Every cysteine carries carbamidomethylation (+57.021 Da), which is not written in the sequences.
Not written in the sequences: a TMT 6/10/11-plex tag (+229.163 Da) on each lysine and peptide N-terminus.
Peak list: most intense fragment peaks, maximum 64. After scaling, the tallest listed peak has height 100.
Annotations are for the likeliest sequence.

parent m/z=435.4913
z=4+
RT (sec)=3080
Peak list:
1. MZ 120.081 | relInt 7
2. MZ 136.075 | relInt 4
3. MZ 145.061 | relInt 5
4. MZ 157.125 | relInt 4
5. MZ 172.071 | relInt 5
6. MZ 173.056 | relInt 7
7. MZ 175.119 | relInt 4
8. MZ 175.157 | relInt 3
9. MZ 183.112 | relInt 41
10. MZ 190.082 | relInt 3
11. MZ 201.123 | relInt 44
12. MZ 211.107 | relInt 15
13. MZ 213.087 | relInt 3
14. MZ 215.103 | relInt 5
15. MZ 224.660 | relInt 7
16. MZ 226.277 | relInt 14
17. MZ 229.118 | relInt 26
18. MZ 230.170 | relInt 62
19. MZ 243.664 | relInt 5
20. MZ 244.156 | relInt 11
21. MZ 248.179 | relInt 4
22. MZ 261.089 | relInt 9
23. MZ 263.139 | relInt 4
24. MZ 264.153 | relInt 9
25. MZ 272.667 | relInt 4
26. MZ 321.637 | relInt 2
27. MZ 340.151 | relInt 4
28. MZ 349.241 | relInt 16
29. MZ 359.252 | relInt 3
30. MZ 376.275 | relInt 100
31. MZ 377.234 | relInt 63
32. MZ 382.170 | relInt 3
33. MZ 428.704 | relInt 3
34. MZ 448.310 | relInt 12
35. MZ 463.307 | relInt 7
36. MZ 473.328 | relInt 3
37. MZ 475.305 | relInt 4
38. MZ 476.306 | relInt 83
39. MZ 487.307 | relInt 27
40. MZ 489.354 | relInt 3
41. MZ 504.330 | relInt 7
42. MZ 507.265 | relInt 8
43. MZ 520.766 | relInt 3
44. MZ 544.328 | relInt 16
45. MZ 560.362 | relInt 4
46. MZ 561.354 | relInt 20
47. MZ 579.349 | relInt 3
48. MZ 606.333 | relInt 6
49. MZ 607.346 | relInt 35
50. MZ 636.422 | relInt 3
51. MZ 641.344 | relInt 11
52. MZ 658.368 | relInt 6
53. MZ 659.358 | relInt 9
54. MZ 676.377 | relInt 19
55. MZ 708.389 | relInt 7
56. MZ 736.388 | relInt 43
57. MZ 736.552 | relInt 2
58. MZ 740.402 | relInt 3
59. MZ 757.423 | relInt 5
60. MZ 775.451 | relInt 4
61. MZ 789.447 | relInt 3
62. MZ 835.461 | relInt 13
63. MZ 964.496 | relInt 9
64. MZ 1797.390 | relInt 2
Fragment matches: 376.275 -> y(1) +K, 504.330 -> y(2) +Q, 561.354 -> y(3) +G, 676.377 -> y(4) +D, 775.451 -> y(5) +V, 377.234 -> b(1) +F, 476.306 -> b(2) +V, 607.346 -> b(3) +M, 736.388 -> b(4) +E, 835.461 -> b(5) +V, 964.496 -> b(6) +E, 359.252 -> y(1)-17, 487.307 -> y(2)-17, 244.156 -> y(2)-17^2, 544.328 -> y(3)-17, 272.667 -> y(3)-17^2, 658.368 -> y(4)-18, 659.358 -> y(4)-17, 349.241 -> a(1), 448.310 -> a(2), 579.349 -> a(3), 708.389 -> a(4), 145.061 -> DG-28 internal, 173.056 -> DG internal, 201.123 -> EV-28 internal, 211.107 -> EV-18 internal, 215.103 -> VD internal, 229.118 -> EV internal, 261.089 -> ME internal, 120.081 -> imm(F), 230.170 -> tag ion
Assignment: FVMEVEVDGQK
How sure: 0.99
Precursor mass error: -0.9 ppm | Bond coverage: 10 of 10 | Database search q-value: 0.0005 | Measured neutral mass: 1737.936 Da

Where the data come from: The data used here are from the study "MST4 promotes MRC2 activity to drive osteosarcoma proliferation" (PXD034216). Taxonomy: Homo sapiens. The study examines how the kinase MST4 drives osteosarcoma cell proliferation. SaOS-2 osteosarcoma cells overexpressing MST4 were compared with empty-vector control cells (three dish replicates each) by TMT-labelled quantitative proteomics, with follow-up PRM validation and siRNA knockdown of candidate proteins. The sample: strain: SaOS-2; material: osteosarcoma cells; tmt mix: MST4 overexpression and empty vector control, three replicates each. The proteins underwent trypsin digestion. Fragmentation was carried out by HCD, with Orbitrap Fusion as the instrument.